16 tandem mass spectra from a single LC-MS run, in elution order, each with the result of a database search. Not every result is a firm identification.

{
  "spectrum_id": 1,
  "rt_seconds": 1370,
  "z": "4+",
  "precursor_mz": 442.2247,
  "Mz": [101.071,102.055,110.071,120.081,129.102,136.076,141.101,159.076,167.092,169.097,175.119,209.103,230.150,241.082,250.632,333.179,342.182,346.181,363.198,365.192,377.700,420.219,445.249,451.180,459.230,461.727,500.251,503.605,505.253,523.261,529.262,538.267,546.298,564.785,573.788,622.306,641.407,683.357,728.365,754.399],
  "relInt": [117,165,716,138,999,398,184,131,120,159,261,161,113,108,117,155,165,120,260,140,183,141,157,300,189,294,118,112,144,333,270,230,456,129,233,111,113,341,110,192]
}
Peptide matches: none found

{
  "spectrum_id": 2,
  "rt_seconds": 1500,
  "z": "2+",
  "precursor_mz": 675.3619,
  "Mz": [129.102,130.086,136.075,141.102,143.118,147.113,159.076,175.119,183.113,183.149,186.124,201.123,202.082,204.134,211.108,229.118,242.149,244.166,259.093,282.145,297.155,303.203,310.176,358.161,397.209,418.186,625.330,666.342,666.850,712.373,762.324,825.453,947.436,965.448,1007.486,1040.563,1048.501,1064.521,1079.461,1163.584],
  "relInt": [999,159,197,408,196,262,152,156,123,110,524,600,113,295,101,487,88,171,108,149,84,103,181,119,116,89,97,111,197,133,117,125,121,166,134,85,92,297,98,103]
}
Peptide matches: {"[Carbamidomethyl]-QRQEIIQSYK": 0.40, "QRQE[Carbamidomethyl]IIQSYK": 0.25}
The doubt is over which residue is modified.
Fragment annotation (first sequence): {"129.10": "y1-H2O", "130.09": "y1-NH3", "136.08": "imm Y", "147.11": "y1", "310.18": "y2", "397.21": "y3", "666.85": "p-NH3²⁺", "712.37": "b5", "825.45": "b6"}

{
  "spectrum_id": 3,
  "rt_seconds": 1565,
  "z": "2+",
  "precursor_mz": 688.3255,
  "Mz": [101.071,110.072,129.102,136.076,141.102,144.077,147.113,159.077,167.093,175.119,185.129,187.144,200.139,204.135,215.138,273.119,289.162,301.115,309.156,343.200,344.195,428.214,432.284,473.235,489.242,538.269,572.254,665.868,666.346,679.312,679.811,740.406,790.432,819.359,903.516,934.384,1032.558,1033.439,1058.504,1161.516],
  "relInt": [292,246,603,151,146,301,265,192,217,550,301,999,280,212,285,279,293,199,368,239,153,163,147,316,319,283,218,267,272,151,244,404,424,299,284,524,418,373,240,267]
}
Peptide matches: {"TIQVDNTDAE[Carbamidomethyl]GR": 0.45}
Fragment annotation: {"101.07": "imm Q", "175.12": "y1", "187.14": "a2", "215.14": "b2", "343.20": "b3", "489.24": "y4", "572.25": "y10-H2O²⁺", "679.31": "p-H2O²⁺", "679.81": "p-NH3²⁺", "819.36": "y7", "934.38": "y8", "1033.44": "y9", "1161.52": "y10"}

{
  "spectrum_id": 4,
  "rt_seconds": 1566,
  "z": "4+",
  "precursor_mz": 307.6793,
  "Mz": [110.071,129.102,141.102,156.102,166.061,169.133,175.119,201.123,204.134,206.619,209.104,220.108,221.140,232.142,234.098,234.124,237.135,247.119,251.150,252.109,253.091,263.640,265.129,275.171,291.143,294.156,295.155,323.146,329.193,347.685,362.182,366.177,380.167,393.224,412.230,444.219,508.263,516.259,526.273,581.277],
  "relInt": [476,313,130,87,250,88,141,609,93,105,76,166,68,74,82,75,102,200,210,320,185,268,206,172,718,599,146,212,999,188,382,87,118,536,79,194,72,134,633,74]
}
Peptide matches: {"VH[Carbamidomethyl]VPVIGGHAGK": 0.40, "[Carbamidomethyl]-VHVPVIGGHAGK": 0.30}
The doubt is over which residue is modified.
Fragment annotation (first sequence): {"110.07": "imm H", "129.10": "y1-H2O", "204.13": "y2", "206.62": "y4²⁺", "252.11": "int GGH", "263.64": "y6²⁺", "275.17": "y3", "294.16": "b2", "323.15": "int GGHA", "393.22": "b3", "412.23": "y4", "526.27": "y6"}

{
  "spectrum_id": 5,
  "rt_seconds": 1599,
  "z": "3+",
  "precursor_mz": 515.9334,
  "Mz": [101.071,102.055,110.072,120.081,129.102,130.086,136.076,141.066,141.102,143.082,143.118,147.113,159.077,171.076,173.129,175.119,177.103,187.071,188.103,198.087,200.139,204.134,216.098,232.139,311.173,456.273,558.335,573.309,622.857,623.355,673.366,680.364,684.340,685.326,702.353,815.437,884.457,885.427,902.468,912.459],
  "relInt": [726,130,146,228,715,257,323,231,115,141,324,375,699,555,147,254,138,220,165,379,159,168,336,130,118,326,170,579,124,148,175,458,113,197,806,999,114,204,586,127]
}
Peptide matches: {"DADEAKRVE[Carbamidomethyl]SQLK": 0.25, "DADEAK[Carbamidomethyl]RVESQLK": 0.10}
The doubt is over which residue is modified.
Fragment annotation (first sequence): {"101.07": "imm Q", "102.06": "imm E", "129.10": "y1-H2O", "130.09": "y1-NH3", "147.11": "y1", "159.08": "a2", "187.07": "b2", "558.34": "y9²⁺", "622.86": "y10²⁺", "623.36": "y10²⁺ isotope", "680.36": "y11²⁺", "885.43": "b8"}

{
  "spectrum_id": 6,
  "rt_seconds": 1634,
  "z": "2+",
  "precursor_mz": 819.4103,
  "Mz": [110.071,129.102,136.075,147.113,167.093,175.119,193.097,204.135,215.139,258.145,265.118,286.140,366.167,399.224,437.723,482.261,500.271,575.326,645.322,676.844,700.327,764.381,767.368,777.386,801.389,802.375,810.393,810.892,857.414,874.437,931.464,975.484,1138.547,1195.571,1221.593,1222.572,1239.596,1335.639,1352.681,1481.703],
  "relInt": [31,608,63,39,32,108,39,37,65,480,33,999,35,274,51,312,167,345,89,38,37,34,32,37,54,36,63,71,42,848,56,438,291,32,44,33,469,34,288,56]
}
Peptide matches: {"[Carbamidomethyl]-VEITYTPSDGSQKR": 0.65, "VE[Carbamidomethyl]ITYTPSDGSQKR": 0.10}
The doubt is over which residue is modified.
Fragment annotation (first sequence): {"129.10": "a1", "136.08": "imm Y", "175.12": "y1", "215.14": "int IT", "258.15": "a2", "265.12": "int TY", "286.14": "b2", "366.17": "int TYT", "399.22": "b3", "437.72": "y8²⁺", "482.26": "b4-H2O", "500.27": "b4", "575.33": "y5", "645.32": "b5-H2O", "676.84": "y12²⁺", "764.38": "b6", "777.39": "y7", "810.89": "p-NH3²⁺", "857.41": "y8-NH3", "874.44": "y8", "975.48": "y9", "1138.55": "y10", "1221.59": "y11-H2O", "1222.57": "y11-NH3", "1239.60": "y11", "1352.68": "y12"}

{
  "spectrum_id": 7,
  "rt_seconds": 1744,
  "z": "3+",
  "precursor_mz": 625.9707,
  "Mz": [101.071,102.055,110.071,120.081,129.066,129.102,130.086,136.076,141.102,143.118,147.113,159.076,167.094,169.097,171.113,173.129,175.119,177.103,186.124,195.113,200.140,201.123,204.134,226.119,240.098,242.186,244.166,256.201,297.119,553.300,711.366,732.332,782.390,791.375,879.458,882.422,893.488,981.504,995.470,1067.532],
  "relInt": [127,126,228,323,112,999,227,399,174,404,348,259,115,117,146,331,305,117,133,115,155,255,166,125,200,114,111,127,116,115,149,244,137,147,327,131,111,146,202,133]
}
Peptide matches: {"LSLEGDH[Carbamidomethyl]STPASAYGSVK": 0.15, "LSLEGD[Carbamidomethyl]HSTPASAYGSVK": 0.10, "LSLE[Carbamidomethyl]GDHSTPASAYGSVK": 0.10, "[Carbamidomethyl]-LSLEGDHSTPASAYGSVK": 0.05}
The doubt is over which residue is modified.
Fragment annotation (first sequence): {"102.06": "imm E", "110.07": "imm H", "129.10": "y1-H2O", "130.09": "y1-NH3", "136.08": "imm Y", "147.11": "y1", "173.13": "a2", "201.12": "b2", "553.30": "y5", "711.37": "y7", "791.38": "b7-H2O", "879.46": "y9", "1067.53": "y11"}

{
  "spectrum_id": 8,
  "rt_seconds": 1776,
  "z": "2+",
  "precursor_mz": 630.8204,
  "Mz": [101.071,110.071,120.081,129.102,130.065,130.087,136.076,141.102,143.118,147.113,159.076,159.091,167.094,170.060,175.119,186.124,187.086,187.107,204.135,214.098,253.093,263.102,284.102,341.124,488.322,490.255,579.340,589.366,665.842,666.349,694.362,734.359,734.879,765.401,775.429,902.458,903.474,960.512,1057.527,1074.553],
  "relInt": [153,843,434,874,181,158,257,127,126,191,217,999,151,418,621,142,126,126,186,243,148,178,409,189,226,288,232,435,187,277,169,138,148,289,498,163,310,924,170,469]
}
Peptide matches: {"WNGQE[Carbamidomethyl]TTLVR": 0.90}
Fragment annotation: {"101.07": "imm Q", "159.09": "imm W", "175.12": "y1", "284.10": "b2-NH3", "341.12": "b3-NH3", "488.32": "y4", "589.37": "y5", "775.43": "y6", "960.51": "y8", "1057.53": "y9-NH3", "1074.55": "y9"}

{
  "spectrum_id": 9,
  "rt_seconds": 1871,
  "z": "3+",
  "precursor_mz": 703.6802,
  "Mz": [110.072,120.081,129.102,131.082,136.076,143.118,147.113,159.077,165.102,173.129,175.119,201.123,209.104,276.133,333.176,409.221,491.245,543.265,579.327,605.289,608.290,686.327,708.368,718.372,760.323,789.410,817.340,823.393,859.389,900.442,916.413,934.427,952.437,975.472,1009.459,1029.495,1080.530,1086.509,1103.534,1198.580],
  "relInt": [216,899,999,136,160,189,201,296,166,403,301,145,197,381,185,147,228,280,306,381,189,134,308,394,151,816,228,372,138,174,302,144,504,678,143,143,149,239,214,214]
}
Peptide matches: {"SLSH[Carbamidomethyl]DYGVLKEDEGIAYR": 0.45, "SLSHD[Carbamidomethyl]YGVLKEDEGIAYR": 0.25}
The doubt is over which residue is modified.
Fragment annotation (first sequence): {"110.07": "imm H", "136.08": "imm Y", "173.13": "a2", "175.12": "y1", "201.12": "b2", "409.22": "y3", "579.33": "y5", "708.37": "y6", "760.32": "b6", "817.34": "b7", "823.39": "y7", "916.41": "b8", "934.43": "y8-H2O", "952.44": "y8", "1029.50": "b9", "1080.53": "y9"}

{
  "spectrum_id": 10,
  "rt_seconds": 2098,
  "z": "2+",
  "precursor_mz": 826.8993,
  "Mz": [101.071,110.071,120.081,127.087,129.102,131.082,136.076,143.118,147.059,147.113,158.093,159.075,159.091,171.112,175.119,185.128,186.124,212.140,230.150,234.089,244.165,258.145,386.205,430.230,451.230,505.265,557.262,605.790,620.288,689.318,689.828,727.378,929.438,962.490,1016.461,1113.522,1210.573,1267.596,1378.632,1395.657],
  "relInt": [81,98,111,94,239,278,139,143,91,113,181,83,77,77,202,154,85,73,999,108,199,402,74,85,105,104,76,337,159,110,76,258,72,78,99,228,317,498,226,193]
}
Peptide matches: {"[Carbamidomethyl]-TVQGPPSSDYIFER": 0.75}
Fragment annotation: {"101.07": "imm Q", "120.08": "imm F", "131.08": "a1", "136.08": "imm Y", "158.09": "y1-NH3", "159.08": "b1", "175.12": "y1", "230.15": "a2", "258.15": "b2", "386.21": "b3", "451.23": "y3", "557.26": "y9²⁺", "605.79": "y10²⁺", "727.38": "y5", "929.44": "y7", "1016.46": "y8", "1113.52": "y9", "1210.57": "y10", "1267.60": "y11", "1378.63": "y12-NH3", "1395.66": "y12"}

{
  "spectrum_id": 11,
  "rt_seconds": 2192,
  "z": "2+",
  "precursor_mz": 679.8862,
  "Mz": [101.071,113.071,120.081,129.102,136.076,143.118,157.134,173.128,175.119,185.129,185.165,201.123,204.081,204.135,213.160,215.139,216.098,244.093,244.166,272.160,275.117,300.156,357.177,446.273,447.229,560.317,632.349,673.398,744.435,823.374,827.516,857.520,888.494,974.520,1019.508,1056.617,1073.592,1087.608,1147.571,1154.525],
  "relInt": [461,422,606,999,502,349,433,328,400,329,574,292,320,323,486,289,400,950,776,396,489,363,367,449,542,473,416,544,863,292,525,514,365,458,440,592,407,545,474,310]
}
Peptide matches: {"[Carbamidomethyl]-TLLENTAITIGR": 0.30}
Fragment annotation: {"175.12": "y1", "244.17": "a2", "272.16": "b2", "446.27": "y4", "974.52": "y9", "1087.61": "y10"}

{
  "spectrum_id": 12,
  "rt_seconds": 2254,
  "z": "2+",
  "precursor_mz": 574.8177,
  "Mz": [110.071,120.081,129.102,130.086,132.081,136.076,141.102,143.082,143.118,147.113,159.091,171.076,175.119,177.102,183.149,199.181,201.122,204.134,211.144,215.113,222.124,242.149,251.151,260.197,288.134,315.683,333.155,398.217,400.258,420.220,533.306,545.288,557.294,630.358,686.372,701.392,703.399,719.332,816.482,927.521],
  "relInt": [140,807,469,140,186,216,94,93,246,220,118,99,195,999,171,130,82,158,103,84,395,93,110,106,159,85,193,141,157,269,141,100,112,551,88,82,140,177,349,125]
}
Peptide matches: {"[Carbamidomethyl]-FQLQSDLLK": 0.75}
Fragment annotation: {"120.08": "imm F", "129.10": "y1-H2O", "130.09": "y1-NH3", "147.11": "y1", "177.10": "a1", "260.20": "y2", "333.16": "b2", "686.37": "y6-NH3", "703.40": "y6", "816.48": "y7", "927.52": "y8-NH3"}

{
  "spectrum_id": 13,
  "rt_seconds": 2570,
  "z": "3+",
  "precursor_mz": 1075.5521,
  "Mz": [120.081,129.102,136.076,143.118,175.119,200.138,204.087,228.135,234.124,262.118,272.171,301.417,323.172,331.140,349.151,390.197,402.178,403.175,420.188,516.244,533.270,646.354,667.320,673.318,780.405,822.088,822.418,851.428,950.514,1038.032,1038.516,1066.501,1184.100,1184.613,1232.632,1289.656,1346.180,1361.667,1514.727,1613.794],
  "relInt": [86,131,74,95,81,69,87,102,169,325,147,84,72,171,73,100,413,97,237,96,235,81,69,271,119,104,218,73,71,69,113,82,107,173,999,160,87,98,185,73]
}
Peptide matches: {"NFSAIINPPQAC[Carbamidomethyl]ILAVGASEDRLLPADNEK selected as M+1": 0.90}
Fragment annotation: {"120.08": "imm F", "129.10": "y1-H2O", "200.14": "int IN-CO", "228.14": "int IN", "234.12": "a2", "262.12": "b2", "323.17": "int PPQ", "331.14": "b3-H2O", "349.15": "b3", "390.20": "y3", "402.18": "b4-H2O", "420.19": "b4", "516.24": "b5-NH3", "533.27": "b5", "646.35": "b6", "667.32": "int PPQAC[Carbamidomethyl]I", "673.32": "y6", "1184.10": "y22²⁺", "1184.61": "y22²⁺ isotope", "1232.63": "y23²⁺", "1289.66": "y24²⁺", "1346.18": "y25²⁺", "1514.73": "y14", "1613.79": "y15"}

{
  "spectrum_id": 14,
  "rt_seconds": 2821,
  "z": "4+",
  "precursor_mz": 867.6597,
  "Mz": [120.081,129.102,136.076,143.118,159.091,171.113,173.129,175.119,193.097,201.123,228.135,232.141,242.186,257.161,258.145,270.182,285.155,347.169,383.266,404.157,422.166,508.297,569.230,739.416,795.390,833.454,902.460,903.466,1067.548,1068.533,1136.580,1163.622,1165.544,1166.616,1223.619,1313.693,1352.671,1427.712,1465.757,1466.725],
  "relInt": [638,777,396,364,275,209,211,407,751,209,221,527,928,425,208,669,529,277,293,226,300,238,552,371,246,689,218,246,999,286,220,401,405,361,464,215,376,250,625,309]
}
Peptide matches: {"LDN[Deamidated]LHSC[Carbamidomethyl]FC[Carbamidomethyl]ALQALIDSC[Carbamidomethyl]ANPASLASEPHVR": 0.35, "LDNLHSC[Carbamidomethyl]FC[Carbamidomethyl]ALQALIDSC[Carbamidomethyl]ANPASLASEPHVR selected as M+1": 0.20}
The 1 Da shift has two readings: isotope or deamidation.
Fragment annotation (first sequence): {"120.08": "imm F", "175.12": "y1", "201.12": "a2", "257.16": "y2-NH3", "508.30": "y4", "1068.53": "y20²⁺", "1163.62": "y11"}

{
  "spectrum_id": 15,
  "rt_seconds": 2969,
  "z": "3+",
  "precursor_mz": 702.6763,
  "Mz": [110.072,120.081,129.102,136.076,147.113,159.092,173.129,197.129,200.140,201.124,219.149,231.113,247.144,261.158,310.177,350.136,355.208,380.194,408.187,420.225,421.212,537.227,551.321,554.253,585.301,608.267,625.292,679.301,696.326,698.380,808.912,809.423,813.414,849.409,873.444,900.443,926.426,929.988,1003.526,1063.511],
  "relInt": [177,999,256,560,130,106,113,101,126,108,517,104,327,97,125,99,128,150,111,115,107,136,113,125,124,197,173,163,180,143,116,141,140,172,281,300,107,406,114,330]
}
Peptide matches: {"NGPVE[Carbamidomethyl]AAFTVYSDFLQYK": 0.25, "[Carbamidomethyl]-NGPVEAAFTVYSDFLQYK": 0.25}
The doubt is over which residue is modified.
Fragment annotation (first sequence): {"120.08": "imm F", "129.10": "y1-H2O", "136.08": "imm Y", "147.11": "y1", "173.13": "int TV-CO", "197.13": "int PV", "201.12": "int TV", "261.16": "int FL", "310.18": "y2", "350.14": "int SDF", "420.23": "y3-H2O", "421.21": "y3-NH3", "537.23": "b5-NH3", "551.32": "y4", "554.25": "b5", "608.27": "b6-NH3", "625.29": "b6", "679.30": "b7-NH3", "696.33": "b7", "698.38": "y5", "813.41": "y6", "900.44": "y7", "926.43": "b9-H2O", "1063.51": "y8"}

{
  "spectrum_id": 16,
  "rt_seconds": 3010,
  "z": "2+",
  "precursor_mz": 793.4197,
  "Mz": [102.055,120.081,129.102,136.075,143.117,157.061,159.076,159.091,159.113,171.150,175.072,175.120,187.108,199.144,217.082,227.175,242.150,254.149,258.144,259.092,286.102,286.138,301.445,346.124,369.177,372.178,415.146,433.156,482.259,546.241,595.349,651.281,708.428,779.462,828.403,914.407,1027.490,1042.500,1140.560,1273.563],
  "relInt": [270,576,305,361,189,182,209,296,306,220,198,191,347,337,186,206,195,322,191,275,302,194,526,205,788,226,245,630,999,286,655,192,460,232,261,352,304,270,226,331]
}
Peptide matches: {"SSEELPVD[Carbamidomethyl]IILASVG": 0.40}
Fragment annotation: {"102.06": "imm E", "157.06": "b2-H2O", "175.07": "b2", "258.14": "int ASV", "286.10": "b3-H2O", "346.12": "int SEE", "369.18": "int PVD[Carbamidomethyl]", "372.18": "int EEL", "415.15": "b4-H2O", "433.16": "b4", "482.26": "int LPVD[Carbamidomethyl]", "546.24": "b5", "708.43": "int PVD[Carbamidomethyl]IIL", "914.41": "b8", "1027.49": "b9", "1140.56": "b10"}

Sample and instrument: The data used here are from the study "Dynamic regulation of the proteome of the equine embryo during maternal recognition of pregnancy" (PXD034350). Species of origin: Equus caballus. The sample: material: embryo (conceptus). The protease used was trypsin. Spectra were recorded on Q Exactive HF using HCD fragmentation.